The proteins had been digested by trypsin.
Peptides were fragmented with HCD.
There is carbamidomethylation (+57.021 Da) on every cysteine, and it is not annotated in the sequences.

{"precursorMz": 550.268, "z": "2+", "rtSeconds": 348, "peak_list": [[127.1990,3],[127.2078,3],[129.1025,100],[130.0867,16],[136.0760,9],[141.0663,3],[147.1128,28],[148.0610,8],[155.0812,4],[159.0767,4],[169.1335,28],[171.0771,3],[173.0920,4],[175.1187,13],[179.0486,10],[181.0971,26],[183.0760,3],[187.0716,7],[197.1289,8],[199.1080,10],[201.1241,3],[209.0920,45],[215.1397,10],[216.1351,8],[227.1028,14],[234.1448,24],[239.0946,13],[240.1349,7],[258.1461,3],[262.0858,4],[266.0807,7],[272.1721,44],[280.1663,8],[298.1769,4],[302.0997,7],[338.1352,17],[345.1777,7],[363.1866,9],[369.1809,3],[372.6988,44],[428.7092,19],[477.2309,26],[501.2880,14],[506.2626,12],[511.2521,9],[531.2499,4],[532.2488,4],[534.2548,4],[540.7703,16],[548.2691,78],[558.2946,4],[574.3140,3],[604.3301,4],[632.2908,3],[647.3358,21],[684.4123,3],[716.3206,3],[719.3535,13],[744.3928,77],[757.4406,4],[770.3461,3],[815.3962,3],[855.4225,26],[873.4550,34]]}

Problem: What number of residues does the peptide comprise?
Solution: A total of 10 residues.

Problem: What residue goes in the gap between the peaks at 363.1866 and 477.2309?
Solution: The residue matching the gap of 114.0443 is asparagine (N), residue mass 114.0429.

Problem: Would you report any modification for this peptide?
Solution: None to report.

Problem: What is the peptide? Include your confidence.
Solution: {"EPEPVANESK": 0.99}

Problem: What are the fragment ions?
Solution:
y1	147.11
y2	234.14
y3	363.19
y4	477.23
y5	548.27
y6	647.34
y7	744.39
y7++	372.70
b2	227.10
y1-H2O	129.10
y1-NH3	130.09
y2-H2O	216.14
y3-H2O	345.18
y8-H2O	855.42
y8-NH3++	428.71
b2-H2O	209.09
b3-H2O	338.14
b5-H2O	534.25
a2	199.11
int PV-CO	169.13
int PV	197.13
int PVANE	511.25

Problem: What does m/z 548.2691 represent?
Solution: m/z 548.2691 is labelled y5, which refers to the last 5 residues (ANESK), charge 1+.

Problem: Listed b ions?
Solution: b2.